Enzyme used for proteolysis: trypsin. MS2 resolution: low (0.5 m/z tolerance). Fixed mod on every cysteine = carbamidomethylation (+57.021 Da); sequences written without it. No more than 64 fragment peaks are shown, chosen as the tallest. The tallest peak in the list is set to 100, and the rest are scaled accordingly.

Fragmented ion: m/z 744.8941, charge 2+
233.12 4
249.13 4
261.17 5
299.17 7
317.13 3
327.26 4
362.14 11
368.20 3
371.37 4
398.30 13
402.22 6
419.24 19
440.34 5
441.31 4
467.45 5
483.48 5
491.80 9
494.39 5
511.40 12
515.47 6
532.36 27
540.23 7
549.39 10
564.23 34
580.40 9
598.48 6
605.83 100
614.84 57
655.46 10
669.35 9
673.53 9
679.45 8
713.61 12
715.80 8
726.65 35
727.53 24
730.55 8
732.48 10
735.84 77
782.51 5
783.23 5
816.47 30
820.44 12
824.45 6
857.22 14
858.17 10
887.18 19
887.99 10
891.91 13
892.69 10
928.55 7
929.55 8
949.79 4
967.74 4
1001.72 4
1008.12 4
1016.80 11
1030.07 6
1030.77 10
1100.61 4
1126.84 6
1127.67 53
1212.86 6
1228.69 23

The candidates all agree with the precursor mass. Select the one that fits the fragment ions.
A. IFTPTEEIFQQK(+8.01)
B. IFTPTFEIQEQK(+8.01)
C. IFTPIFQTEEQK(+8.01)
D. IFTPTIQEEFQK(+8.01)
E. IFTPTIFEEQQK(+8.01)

Choice E (IFTPTIFEEQQK(+8.01)). Matched b and y ions stand at 9 for A, 12 for B, 8 for C, 11 for D and 15 for E.

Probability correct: 99%
Ions assigned: 233.12 is a2; 261.17 is b2; 362.14 is b3; 532.36 is a5; 540.23 is y4; 564.23 is y9++; 605.83 is y10-H2O++; 614.84 is y10++; 655.46 is b6-H2O; 669.35 is y5; 673.53 is b6; 679.45 is y11-H2O++; 735.84 is prec-H2O++; 816.47 is y6; 820.44 is b7; 929.55 is y7; 1030.77 is y8; 1127.67 is y9; 1228.69 is y10